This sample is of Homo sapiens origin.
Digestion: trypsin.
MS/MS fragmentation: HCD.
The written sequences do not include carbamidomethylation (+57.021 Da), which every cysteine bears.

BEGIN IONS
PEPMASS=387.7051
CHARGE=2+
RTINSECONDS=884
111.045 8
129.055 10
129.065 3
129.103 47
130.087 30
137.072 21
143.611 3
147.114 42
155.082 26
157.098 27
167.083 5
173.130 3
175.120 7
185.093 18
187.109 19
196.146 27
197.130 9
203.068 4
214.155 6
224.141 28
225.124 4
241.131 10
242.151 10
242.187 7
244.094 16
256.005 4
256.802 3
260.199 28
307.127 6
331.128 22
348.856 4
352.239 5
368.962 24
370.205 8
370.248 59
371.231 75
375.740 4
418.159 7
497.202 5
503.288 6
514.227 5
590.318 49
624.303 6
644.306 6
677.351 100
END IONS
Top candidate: PSSDQLK (confidence 99%)
Mods: none
Molecular formula: C32H55N9O13
Calculated monoisotopic mass: 773.3919 Da
Explained intensity: 69%
Cleavages seen: 5 of 6
Order not fixed by the main ion series: D4-Q5
Marked peaks: {"y6": 677.351, "y3-NH3": 371.231, "y3-H2O": 370.248, "y5": 590.318, "y1-H2O": 129.103, "y1": 147.114, "y1-NH3": 130.087, "y2": 260.199, "a2": 157.098, "internal SDQ": 331.128, "b2": 185.093, "internal DQ": 244.094, "internal QL": 242.151, "y2-H2O": 242.187, "internal SSDQ": 418.159, "internal QL-CO": 214.155, "y4": 503.288, "b2-H2O": 167.083, "b5-H2O": 497.202, "internal SD": 203.068}